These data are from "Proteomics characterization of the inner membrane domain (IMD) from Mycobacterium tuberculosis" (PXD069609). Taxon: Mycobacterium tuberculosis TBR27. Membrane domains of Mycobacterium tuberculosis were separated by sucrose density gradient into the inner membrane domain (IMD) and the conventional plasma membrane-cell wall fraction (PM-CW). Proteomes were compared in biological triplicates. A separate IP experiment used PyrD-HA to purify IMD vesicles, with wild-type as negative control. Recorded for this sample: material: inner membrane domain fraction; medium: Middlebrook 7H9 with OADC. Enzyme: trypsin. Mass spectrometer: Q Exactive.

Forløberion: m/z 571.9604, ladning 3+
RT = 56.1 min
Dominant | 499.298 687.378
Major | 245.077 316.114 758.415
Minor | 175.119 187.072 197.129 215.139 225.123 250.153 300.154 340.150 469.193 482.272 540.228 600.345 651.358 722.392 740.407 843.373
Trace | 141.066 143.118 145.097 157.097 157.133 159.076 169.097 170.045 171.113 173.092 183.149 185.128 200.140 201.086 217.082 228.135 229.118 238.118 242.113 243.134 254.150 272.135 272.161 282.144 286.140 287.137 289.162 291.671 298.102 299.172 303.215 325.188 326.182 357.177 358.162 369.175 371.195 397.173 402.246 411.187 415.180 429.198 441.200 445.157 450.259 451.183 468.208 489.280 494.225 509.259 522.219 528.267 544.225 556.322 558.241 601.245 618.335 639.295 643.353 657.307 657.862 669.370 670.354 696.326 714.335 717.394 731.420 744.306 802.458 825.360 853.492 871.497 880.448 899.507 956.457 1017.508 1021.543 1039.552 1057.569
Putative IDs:
1. ELDEAVGEIASTPLNR (confident)
Modifications: none
Chemical formula: C72H120N20O28
Share of listed intensity explained: 78%
Bond coverage: 13 of 15
Measured neutral mass: 1712.859 Da
Peak assignments: y1+ +R (175.119); y2+ +N (289.162); y3+ +L (402.246); y4+ +P (499.298); y4++ (250.153); y5+ +T (600.345); y6+ +S (687.378); y7+ +A (758.415); y8+ +I (871.497); y10+ +GE (1057.569); b2+ +EL (243.134); b3+ +D (358.162); b5+ +EA (558.241); b6+ +V (657.307); b7+ +G (714.335); b8+ +E (843.373); b9+ +I (956.457); y2-NH3+ (272.135); y4-NH3+ (482.272); y5-H2O++ (291.671); y6-H2O+ (669.370); y6-NH3+ (670.354); y7-H2O+ (740.407); y7-NH3++ (371.195); y8-H2O+ (853.492); y10-H2O+ (1039.552); b2-H2O+ (225.123); b3-H2O+ (340.150); b4-H2O+ (469.193); b5-H2O+ (540.228); b6-H2O+ (639.295); b7-H2O+ (696.326); b8-H2O+ (825.360); a2+ (215.139); int AS-H2O (141.066); int AV-CO (143.118); int VG (157.097); int IA-CO (157.133); int AS (159.076); int AV (171.113); int EA-CO (173.092); int IA (185.128); int GE (187.072); int LN-CO (200.140); int EA (201.086); int DE-CO (217.082); int LN (228.135); int LD (229.118); int DE (245.077); int IAS-H2O (254.150); int IAS (272.161); int EAV-H2O (282.144); int VGE (286.140); int DEA-H2O (298.102); int EAV (300.154); int DEA (316.114); int PLN (325.188); int EAVG (357.177); int DEAV (415.180); int LDEA (429.198)